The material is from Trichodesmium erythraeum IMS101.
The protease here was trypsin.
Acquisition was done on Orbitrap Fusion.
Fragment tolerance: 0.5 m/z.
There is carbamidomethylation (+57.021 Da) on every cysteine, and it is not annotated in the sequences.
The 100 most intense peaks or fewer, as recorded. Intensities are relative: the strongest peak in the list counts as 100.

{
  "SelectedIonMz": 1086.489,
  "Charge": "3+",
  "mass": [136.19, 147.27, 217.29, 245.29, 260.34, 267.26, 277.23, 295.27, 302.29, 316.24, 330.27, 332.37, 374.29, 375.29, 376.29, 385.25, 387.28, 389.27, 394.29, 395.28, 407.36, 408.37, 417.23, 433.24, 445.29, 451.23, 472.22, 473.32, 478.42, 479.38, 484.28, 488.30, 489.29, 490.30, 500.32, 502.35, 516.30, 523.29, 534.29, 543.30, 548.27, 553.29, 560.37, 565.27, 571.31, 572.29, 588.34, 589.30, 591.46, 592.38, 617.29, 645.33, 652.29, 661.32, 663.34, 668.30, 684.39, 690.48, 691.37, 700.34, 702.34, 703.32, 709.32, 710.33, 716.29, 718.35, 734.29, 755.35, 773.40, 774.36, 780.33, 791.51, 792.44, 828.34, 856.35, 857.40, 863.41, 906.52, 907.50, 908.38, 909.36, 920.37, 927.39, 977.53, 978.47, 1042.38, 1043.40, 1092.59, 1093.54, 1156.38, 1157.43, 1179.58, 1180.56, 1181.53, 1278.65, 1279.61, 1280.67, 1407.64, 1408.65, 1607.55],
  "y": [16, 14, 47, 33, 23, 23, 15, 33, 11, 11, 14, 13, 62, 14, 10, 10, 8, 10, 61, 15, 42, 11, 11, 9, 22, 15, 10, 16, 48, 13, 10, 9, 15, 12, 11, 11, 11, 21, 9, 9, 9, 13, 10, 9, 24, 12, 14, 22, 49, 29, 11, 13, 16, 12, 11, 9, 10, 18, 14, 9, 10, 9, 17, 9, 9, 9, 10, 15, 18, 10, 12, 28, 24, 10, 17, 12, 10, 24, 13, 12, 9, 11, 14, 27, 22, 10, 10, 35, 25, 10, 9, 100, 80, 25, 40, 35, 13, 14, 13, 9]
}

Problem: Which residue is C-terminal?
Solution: K, that is, lysine.

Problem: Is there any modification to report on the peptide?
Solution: Yes, report oxidation on M1.

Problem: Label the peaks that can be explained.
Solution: 147.27 [y1+ +K] | 260.34 [y2+ +L] | 407.36 [y3+ +F] | 478.42 [y4+ +A] | 591.46 [y5+ +L] | 690.48 [y6+ +V] | 791.51 [y7+ +T] | 906.52 [y8+ +D] | 977.53 [y9+ +A] | 1092.59 [y10+ +D] | 1179.58 [y11+ +S] | 1278.65 [y12+ +V] | 1407.64 [y13+ +E] | 295.27 [b2+ +M[Oxidation]F] | 394.29 [b3+ +V] | 523.29 [b4+ +E] | 652.29 [b5+ +E] | 709.32 [b6+ +G] | 856.35 [b7+ +F] | 927.39 [b8+ +A] | 1042.38 [b9+ +D] | 1156.38 [b10+ +N] | 389.27 [y3-H2O+] | 136.19 [Y immonium] | 395.28 [b3+ M+1] | 408.37 [y3+ M+1] | 479.38 [y4+ M+1] | 710.33 [b6+ M+1] | 857.40 [b7+ M+1] | 907.50 [y8+ M+1] | 1093.54 [y10+ M+1] | 1157.43 [b10+ M+1] | 1180.56 [y11+ M+1] | 1279.61 [y12+ M+1] | 1408.65 [y13+ M+1]

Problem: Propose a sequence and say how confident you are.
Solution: M[Oxidation]FVEEGFADNYGDDPFEVSDADTVLAFLK
P(correct): 0.99
Competing matches: none close

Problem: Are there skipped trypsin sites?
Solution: Zero missed sites.

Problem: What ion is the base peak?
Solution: The peak at m/z 1179.58 is y11+: the last 11 residues (SDADTVLAFLK), charge 1+.